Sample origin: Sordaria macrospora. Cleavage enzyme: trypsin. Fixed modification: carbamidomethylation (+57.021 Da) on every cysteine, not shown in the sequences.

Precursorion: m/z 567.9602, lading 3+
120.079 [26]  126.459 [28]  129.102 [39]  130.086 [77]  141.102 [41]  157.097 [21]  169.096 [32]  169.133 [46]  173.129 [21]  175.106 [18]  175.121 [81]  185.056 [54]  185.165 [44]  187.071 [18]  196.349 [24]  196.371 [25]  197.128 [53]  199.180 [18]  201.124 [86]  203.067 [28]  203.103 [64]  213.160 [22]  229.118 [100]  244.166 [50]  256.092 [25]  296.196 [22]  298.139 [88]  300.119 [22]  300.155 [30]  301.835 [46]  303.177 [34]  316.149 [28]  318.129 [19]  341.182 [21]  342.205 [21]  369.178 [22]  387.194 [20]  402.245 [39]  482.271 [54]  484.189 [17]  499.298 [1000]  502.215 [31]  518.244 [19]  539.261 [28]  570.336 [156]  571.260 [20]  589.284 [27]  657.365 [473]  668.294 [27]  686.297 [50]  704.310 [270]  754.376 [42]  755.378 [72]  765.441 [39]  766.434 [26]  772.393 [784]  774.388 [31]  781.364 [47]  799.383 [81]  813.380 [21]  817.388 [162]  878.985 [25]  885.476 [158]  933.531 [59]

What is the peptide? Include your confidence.
TTDSLADILDSAPVQR
Certainty: firm
Close rivals: none found

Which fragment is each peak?
| m/z | ion |
|---|---|
| 499.298 | y4 |
| 772.393 | y7 |
| 657.365 | y6 |
| 704.310 | b7 |
| 817.388 | b8 |
| 885.476 | y8 |
| 570.336 | y5 |
| 229.118 | int DI |
| 298.139 | int DSL-H2O |
| 201.124 | int SL |
| 175.121 | y1 |
| 799.383 | b8-H2O |
| 755.378 | y7-NH3 |
| 203.103 | b2 |
| 482.271 | y4-NH3 |
| 185.056 | int DS-H2O |
| 197.128 | int PV |
| 686.297 | b7-H2O |
| 169.133 | int PV-CO |
| 754.376 | y7-H2O |
| 141.102 | int AP-CO |
| 402.245 | y3 |
| 303.177 | y2 |
| 169.096 | int AP |
| 300.155 | int LAD |
| 203.067 | int DS |
| 316.149 | int DSL |
| 589.284 | b6 |
| 300.119 | b3-H2O |
| 173.129 | int SL-CO |
| 518.244 | b5 |
| 318.129 | b3 |
| 187.071 | int AD |
| 175.106 | a2 |

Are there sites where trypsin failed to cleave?
No missed sites.

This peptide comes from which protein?
SART-1 protein (SMACR_06216, A0A8S8ZSS8), residues 246 to 261.

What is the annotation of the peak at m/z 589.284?
m/z 589.284 is identified as b6, representing the first 6 residues (TTDSLA), charge 1+.

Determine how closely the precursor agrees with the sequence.
The theoretical value, m/z 567.9600, yields a relative error of +0.4 ppm.